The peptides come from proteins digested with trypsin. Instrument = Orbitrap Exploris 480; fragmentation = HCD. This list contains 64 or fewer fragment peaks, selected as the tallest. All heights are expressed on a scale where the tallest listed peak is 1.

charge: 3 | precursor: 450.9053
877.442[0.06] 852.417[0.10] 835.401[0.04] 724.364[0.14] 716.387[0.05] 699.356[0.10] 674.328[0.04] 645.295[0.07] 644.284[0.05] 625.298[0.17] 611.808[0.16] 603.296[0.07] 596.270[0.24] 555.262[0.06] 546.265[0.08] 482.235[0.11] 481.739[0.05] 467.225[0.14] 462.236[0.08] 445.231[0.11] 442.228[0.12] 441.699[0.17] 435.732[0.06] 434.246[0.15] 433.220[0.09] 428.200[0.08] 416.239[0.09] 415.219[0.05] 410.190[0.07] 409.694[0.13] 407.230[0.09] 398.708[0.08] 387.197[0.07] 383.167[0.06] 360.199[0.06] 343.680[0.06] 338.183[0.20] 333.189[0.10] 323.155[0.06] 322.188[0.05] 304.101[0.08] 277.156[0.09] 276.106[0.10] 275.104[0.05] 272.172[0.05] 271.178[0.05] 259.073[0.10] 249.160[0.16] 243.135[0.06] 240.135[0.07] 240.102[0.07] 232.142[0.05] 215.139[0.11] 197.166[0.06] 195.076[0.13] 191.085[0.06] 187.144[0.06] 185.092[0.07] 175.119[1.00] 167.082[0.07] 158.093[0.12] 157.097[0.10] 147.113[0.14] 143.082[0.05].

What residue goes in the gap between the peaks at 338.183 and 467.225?
It works out to 129.042, which fits glutamate (E) (residue mass 129.043).

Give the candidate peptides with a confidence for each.
KLEQQKEEYR
Confidence in the match: 99%

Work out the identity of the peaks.
175.119 [y1], 596.270 [y4], 338.183 [y2], 611.808 [y9(2+)], 724.364 [y5], 467.225 [y3], 158.093 [y1-NH3], 445.231 [parent-NH3(3+)], 482.235 [y7-NH3(2+)], 852.417 [y6], 546.265 [y8-H2O(2+)], 603.296 [y9-NH3(2+)], 555.262 [y8(2+)], 481.739 [y7-H2O(2+)], 835.401 [y6-NH3]

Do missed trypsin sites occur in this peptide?
Yes, 2: after K1 and K6.

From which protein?
L-type lectin-like domain-containing protein (A0A8R2R1W2), residues 281 to 290.